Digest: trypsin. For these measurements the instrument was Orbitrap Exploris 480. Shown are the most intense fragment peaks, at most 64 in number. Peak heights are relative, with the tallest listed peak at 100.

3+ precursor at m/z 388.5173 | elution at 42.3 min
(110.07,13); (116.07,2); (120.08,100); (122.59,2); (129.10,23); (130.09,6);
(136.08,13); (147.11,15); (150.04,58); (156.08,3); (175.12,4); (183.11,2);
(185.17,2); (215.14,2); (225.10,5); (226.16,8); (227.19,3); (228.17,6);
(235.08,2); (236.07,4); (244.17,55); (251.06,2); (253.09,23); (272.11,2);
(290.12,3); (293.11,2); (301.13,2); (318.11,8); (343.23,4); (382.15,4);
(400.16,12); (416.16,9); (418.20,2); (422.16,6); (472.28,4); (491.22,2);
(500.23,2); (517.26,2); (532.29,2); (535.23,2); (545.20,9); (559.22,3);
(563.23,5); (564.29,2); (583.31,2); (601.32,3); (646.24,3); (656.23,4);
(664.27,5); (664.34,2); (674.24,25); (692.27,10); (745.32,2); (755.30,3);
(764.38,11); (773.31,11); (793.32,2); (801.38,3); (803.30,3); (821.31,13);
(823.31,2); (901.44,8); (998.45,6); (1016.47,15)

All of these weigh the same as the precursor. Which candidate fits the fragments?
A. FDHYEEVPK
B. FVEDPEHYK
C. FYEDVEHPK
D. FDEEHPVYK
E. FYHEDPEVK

Candidate A. How many b and y ions match? 13 for A, 3 for B, 4 for C, 4 for D and 4 for E.

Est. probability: 0.99
Fragment matches: 110.07 is immonium H; 120.08 is immonium F; 122.59 is y2++; 129.10 is y1-H2O; 130.09 is y1-NH3; 136.08 is immonium Y; 147.11 is y1; 225.10 is internal-DH-CO; 226.16 is y2-H2O; 244.17 is y2; 253.09 is internal-DH; 293.11 is internal-YE; 301.13 is internal-HY; 343.23 is y3; 382.15 is b3-H2O; 400.16 is b3; 416.16 is internal-DHY; 422.16 is internal-YEE; 472.28 is y4; 535.23 is a4; 545.20 is internal-DHYE; 559.22 is internal-HYEE; 563.23 is b4; 583.31 is y5-H2O; 601.32 is y5; 664.27 is a5; 692.27 is b5; 764.38 is y6; 793.32 is a6; 803.30 is b6-H2O; 821.31 is b6; 901.44 is y7; 998.45 is y8-H2O; 1016.47 is y8